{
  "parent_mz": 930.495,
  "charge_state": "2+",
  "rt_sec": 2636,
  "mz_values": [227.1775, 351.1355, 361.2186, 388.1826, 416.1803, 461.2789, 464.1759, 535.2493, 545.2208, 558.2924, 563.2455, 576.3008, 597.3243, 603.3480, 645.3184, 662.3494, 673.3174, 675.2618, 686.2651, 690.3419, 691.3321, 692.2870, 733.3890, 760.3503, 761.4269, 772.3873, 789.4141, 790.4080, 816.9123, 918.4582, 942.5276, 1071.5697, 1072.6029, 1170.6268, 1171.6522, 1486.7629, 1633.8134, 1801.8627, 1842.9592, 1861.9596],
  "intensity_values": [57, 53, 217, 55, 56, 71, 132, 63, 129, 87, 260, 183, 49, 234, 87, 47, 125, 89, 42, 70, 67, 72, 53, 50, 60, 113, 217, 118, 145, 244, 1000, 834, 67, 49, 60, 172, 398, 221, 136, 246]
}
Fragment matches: 361.2186 is y3 | 603.3480 is y5 | 942.5276 is y8 | 1071.5697 is y9 | 1170.6268 is y10 | 1486.7629 is y13 | 1633.8134 is y14 | 227.1775 is b2 | 461.2789 is b4 | 576.3008 is b5 | 690.3419 is b6 | 789.4141 is b7 | 918.4582 is b8 | 558.2924 is b5-H2O | 673.3174 is b6-NH3 | 772.3873 is b7-NH3 | 662.3494 is a6 | 416.1803 is int SDNV | 464.1759 is int FSDN
Best match: LIFSDNVEPLEEISVR (confidence 99%)
Modifications: none
Molecular formula: C83H134N20O28
Theoretical neutral mass: 1858.9676 Da
Matched intensity: 67%
Bonds covered: 9 of 15
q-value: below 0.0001
Protein match: RNA polymerase sigma factor (CCNA_01721, A0A0H3C794)
Precursor neutral mass: 1858.975 Da

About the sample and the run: The sample was prepared from Caulobacter vibrioides NA1000. The peptides come from proteins digested with trypsin. Acquisition instrument: timsTOF Pro.